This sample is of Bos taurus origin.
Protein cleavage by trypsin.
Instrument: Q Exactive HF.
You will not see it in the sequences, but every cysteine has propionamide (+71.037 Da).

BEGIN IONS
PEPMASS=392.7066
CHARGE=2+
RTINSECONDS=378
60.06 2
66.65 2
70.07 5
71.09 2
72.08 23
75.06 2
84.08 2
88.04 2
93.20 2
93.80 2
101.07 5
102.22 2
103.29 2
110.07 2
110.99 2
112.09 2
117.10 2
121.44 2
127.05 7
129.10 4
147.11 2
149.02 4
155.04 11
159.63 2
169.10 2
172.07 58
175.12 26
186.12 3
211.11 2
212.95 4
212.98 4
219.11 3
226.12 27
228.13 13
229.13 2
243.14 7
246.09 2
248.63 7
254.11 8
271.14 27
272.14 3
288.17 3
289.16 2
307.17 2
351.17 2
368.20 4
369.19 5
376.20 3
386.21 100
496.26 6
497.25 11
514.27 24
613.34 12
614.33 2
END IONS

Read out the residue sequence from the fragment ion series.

With m/z 392.7066 and charge 2+, the precursor has a neutral mass of 783.399 Da.

y ladder as read from the C-terminus, with water plus a proton (19.018) as the base:
y1 175.12: +156.10 = R
y2 289.16: +114.04 = N
y3 386.21: +97.05 = P
y4 514.27: +128.06 = Q
y5 613.34: +99.07 = V
Beyond the last y ion, up to the whole peptide (MH+): 171.07 = maybe G + N; order not shown

Take a proton (1.007) as the start and read the b series from the N-terminus:
b2 172.07: +171.06 = maybe G + N; order not shown
b3 271.14: +99.07 = V

These singly charged ions give only part of the sequence: [171.06 Da]VQPNR.

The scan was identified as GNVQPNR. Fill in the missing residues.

171.06: GN, 171.064 by calculation
Its calculated mass is 783.399 Da, and the precursor gives 783.399.

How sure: 0.99
Fragment assignments: [(175.12, "y1"), (289.16, "y2"), (386.21, "y3"), (514.27, "y4"), (613.34, "y5"), (307.17, "y5^2"), (172.07, "b2"), (271.14, "b3"), (272.14, "y2-NH3"), (368.20, "y3-H2O"), (369.19, "y3-NH3"), (496.26, "y4-H2O"), (497.25, "y4-NH3"), (155.04, "b2-NH3"), (254.11, "b3-NH3"), (243.14, "a3"), (226.12, "internal-QP"), (228.13, "internal-VQ"), (70.07, "P immonium"), (72.08, "V immonium"), (101.07, "Q immonium"), (112.09, "R-NH3 immonium")]